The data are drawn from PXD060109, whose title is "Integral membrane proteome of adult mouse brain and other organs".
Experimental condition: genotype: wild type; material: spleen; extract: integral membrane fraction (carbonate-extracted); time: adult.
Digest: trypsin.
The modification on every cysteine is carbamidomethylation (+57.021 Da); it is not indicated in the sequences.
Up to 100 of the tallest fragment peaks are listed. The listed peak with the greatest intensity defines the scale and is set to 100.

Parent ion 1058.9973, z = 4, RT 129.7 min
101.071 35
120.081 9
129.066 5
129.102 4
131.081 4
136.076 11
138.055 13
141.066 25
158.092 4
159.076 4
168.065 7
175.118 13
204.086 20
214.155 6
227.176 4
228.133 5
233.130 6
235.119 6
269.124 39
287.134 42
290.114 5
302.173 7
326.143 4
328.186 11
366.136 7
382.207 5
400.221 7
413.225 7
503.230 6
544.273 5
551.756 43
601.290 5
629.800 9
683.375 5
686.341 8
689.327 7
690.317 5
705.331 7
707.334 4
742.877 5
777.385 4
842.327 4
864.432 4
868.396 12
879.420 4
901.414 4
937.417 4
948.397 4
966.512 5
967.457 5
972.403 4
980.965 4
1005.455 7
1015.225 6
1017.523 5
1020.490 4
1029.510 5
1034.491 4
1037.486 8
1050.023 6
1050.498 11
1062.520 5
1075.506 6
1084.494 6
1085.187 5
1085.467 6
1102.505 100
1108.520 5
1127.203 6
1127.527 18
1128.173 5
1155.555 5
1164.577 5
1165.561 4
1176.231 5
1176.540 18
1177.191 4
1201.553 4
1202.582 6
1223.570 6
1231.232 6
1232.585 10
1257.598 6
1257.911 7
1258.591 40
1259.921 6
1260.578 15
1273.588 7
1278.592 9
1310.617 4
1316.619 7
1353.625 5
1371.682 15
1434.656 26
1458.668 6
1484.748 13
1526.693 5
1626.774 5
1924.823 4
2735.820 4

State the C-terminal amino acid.
Arginine, symbol R.

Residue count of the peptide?
Its length is 38 residues.

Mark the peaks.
[(175.118, "y1"), (413.225, "y3"), (705.331, "y5"), (868.396, "y6"), (1005.455, "y7"), (503.230, "y7++"), (1102.505, "y8"), (551.756, "y8++"), (1201.553, "y9"), (601.290, "y9++"), (1258.591, "y10"), (629.800, "y10++"), (1371.682, "y11"), (686.341, "y11++"), (1484.748, "y12"), (742.877, "y12++"), (1164.577, "y20++"), (1084.494, "y28+++"), (1127.203, "y30+++"), (1176.231, "y31+++"), (1278.592, "y34+++"), (159.076, "b2"), (287.134, "b3"), (400.221, "b4"), (544.273, "b6"), (707.334, "b7"), (1231.232, "b34+++"), (1353.625, "b37+++"), (158.092, "y1-NH3"), (1085.467, "y8-NH3"), (141.066, "b2-H2O"), (269.124, "b3-H2O"), (382.207, "b4-H2O"), (689.327, "b7-H2O"), (690.317, "b7-NH3"), (1165.561, "b12-NH3"), (131.081, "a2"), (129.066, "internal-GA"), (227.176, "internal-LI"), (235.119, "internal-PH"), (328.186, "internal-DLV"), (101.071, "imm Q"), (120.081, "imm F"), (136.076, "imm Y")]

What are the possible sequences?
{"GTQIGSYFGASLCSVDM(ox)DRDGSTDLVLIGVPHYYEHTR": 0.99}

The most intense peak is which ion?
The identity of the m/z 1102.505 peak is y8: the last 8 residues (PHYYEHTR), charge 1+.

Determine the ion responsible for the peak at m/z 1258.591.
Identity of m/z 1258.591: y10 - the last 10 residues (GVPHYYEHTR), charge 1+.

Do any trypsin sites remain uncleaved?
The enzyme failed to cut after R19, giving a count of 1.